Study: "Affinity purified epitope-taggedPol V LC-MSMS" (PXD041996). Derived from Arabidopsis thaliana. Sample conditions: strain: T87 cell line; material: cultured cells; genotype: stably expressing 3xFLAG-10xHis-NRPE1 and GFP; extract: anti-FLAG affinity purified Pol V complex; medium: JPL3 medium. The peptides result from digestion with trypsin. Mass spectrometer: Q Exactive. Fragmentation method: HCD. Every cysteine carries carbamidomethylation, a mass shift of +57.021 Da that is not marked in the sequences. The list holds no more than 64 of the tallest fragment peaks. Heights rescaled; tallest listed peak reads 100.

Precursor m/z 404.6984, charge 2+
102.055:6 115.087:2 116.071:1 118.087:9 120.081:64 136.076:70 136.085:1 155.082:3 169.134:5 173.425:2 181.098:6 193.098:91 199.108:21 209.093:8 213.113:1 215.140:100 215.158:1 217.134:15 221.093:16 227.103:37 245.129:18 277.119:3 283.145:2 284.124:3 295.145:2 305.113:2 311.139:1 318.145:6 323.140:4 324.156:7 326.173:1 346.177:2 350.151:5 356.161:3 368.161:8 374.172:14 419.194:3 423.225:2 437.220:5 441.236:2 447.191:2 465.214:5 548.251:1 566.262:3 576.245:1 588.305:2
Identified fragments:
| m/z | ion |
|---|---|
| 215.140 | y_2 |
| 193.098 | a_2 |
| 136.076 | immonium Y |
| 120.081 | immonium F |
| 227.103 | PE internal |
| 199.108 | PE-CO internal |
| 245.129 | FP internal |
| 221.093 | b_2 |
| 217.134 | FP-CO internal |
| 374.172 | FPE internal |
| 118.087 | y_1 |
| 368.161 | b_3 |
| 209.093 | PE-H2O internal |
| 324.156 | PEP internal |
| 102.055 | immonium E |
| 437.220 | a_4 |
| 465.214 | b_4 |
| 350.151 | b_3-H2O |
| 356.161 | FPE-H2O internal |
| 423.225 | y_4-H2O |
| 283.145 | YF-CO internal |
| 588.305 | y_5 |
| 441.236 | y_4 |
| 326.173 | y_3-H2O |
| 311.139 | YF internal |
| 576.245 | b_5-H2O |
Peptide call: GYFPEPV
P(correct): 95%
Modified residues: none
Matched intensity: 91%
Backbone bonds with an ion: 5 of 6
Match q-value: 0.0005
Cleavage: one end was not made by the enzyme
Residues the ladder does not order: G1-Y2